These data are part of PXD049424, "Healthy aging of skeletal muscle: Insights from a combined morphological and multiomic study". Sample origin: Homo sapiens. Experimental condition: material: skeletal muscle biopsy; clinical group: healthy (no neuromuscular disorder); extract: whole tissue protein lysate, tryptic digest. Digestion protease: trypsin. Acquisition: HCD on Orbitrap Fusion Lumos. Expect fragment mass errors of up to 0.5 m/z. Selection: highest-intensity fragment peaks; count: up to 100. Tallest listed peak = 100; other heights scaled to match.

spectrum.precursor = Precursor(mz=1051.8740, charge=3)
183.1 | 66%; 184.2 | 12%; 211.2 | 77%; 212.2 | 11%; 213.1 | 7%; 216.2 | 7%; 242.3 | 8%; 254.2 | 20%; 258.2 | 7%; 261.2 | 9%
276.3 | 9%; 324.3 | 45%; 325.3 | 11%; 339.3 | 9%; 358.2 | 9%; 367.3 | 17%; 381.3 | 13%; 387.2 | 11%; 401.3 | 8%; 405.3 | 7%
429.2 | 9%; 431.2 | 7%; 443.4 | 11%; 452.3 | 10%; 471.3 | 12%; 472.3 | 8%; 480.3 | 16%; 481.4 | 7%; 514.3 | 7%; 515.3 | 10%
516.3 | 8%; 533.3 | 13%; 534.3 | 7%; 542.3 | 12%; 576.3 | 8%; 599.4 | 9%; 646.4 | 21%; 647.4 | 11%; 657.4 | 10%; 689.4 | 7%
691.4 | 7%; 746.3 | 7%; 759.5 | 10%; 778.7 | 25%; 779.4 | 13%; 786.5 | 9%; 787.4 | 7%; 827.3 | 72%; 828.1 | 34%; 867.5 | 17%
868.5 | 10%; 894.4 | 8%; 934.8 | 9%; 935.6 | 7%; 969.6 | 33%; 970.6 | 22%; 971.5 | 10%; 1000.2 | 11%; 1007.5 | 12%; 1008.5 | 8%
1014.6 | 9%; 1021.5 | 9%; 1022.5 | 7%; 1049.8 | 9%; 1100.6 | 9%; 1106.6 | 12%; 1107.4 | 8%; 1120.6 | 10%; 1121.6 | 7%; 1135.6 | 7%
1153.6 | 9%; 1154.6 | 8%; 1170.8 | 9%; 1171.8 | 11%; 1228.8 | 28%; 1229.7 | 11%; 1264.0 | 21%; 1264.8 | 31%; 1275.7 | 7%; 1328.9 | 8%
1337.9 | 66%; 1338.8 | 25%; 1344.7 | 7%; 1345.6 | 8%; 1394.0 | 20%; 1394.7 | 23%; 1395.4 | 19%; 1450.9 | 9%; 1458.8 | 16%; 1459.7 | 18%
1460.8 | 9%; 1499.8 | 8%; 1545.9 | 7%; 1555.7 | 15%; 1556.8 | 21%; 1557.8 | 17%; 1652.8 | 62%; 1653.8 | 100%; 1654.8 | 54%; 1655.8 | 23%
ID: unassigned
Observed mass: 3152.600 Da